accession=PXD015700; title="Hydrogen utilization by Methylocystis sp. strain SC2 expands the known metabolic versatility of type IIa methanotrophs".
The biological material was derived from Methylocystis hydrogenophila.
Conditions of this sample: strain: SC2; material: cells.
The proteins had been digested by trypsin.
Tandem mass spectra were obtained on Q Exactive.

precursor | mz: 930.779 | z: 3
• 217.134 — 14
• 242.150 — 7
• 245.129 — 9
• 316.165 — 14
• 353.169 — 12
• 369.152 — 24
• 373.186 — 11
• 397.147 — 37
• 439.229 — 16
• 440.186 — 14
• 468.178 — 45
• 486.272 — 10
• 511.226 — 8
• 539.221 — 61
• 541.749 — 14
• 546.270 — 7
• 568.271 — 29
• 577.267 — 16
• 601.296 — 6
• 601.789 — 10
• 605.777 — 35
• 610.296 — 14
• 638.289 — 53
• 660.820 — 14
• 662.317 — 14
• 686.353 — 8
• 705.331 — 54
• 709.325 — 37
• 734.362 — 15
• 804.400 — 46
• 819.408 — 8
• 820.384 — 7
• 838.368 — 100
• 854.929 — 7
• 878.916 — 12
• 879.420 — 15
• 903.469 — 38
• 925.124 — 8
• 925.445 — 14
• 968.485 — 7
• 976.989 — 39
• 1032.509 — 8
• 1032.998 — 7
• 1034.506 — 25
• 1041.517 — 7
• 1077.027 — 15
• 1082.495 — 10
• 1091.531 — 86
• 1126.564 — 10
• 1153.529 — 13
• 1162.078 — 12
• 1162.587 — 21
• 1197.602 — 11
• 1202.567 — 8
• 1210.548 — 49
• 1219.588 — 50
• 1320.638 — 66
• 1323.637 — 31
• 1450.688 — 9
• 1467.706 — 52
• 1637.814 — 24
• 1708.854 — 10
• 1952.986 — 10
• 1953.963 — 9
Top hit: DSGHAAVAEPFAGLFTQGMVVHETYR [very strong]
Modified residues: none; Bonds covered: 19 of 25; From protein: Leucine--tRNA ligase (leuS, A0ABX6EFR1); Location: 568-593; Precursor neutral mass: 2789.315 Da
Ions assigned: b9 at 838.368, y9 at 1091.531, y11 at 1320.638, b6 at 539.221, y5 at 705.331, b7 at 638.289, y12 at 1467.706, y10 at 1219.588, b13 at 1210.548, y6 at 804.400, b5 at 468.178, y17++ at 976.989, y7 at 903.469, b4 at 397.147, b8 at 709.325, b13++ at 605.777, b14 at 1323.637, y4 at 568.271, y8 at 1034.506, a4 at 369.152, y14 at 1637.814, y21++ M+1 at 1162.587, y3 at 439.229, b12++ at 577.267, y19++ at 1077.027, y12++ at 734.362, b18++ M+1 at 879.420, internal-PF-CO at 217.134, a5 at 440.186, b14++ at 662.317, b11++ at 541.749, internal-PFA at 316.165, y10++ at 610.296, y11++ at 660.820, b12 at 1153.529, b18++ at 878.916, y5++ at 353.169, y21++ at 1162.078, internal-PFAG at 373.186, y22++ at 1197.602, y20++ at 1126.564, y15 at 1708.854, b11 at 1082.495, y10-NH3++ at 601.789, internal-PFAGL at 486.272, y17 at 1952.986, internal-PF at 245.129, y12-NH3 at 1450.688, y10-NH3 at 1202.567, y14++ at 819.408, a6 at 511.226, y18-H2O++ at 1032.509, y18-NH3++ at 1032.998, internal-AAV at 242.150, y9++ at 546.270, y18++ at 1041.517, y15++ at 854.929, y17-NH3++ at 968.485, y10-H2O++ at 601.296